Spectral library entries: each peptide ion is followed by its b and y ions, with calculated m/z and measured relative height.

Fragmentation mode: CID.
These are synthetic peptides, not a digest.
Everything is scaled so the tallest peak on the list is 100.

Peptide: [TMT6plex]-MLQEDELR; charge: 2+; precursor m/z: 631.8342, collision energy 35
288.203, 72 (y2);
361.211, 15 (b1);
417.246, 61 (y3);
474.295, 12 (b2);
532.273, 21 (y4);
602.353, 17 (b3);
661.315, 6 (y5);
731.396, 29 (b4);
789.374, 8 (y6);
846.423, 100 (b5);
902.458, 22 (y7);
975.465, 92 (b6);
1088.550, 17 (b7)

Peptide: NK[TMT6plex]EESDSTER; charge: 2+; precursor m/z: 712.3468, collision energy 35
304.162, 1 (y2);
405.209, 1 (y3);
466.730, 2 (b6^2);
472.308, 11 (b2);
476.696, 2 (y8^2);
492.241, 96 (y4);
601.351, 12 (b3);
607.268, 4 (y5);
625.291, 4 (b9^2);
655.325, 10 (y9^2);
694.300, 61 (y6);
730.393, 18 (b4);
817.425, 2 (b5);
823.343, 10 (y7);
932.452, 100 (b6);
952.385, 9 (y8);
1019.484, 1 (b7);
1120.532, 3 (b8);
1249.575, 16 (b9)

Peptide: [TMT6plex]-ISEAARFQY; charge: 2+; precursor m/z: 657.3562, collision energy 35
310.140, 2 (y2);
342.677, 3 (y5^2);
343.254, 35 (b1);
429.256, 54 (b6^2);
430.286, 15 (b2);
457.208, 4 (y3);
486.233, 2 (y8^2);
502.790, 16 (b7^2);
559.329, 51 (b3);
566.819, 55 (b8^2);
613.309, 12 (y4);
630.366, 39 (b4);
684.346, 9 (y5);
701.403, 31 (b5);
755.383, 56 (y6);
857.504, 6 (b6);
884.426, 15 (y7);
971.458, 100 (y8);
1004.573, 3 (b7);
1132.631, 1 (b8)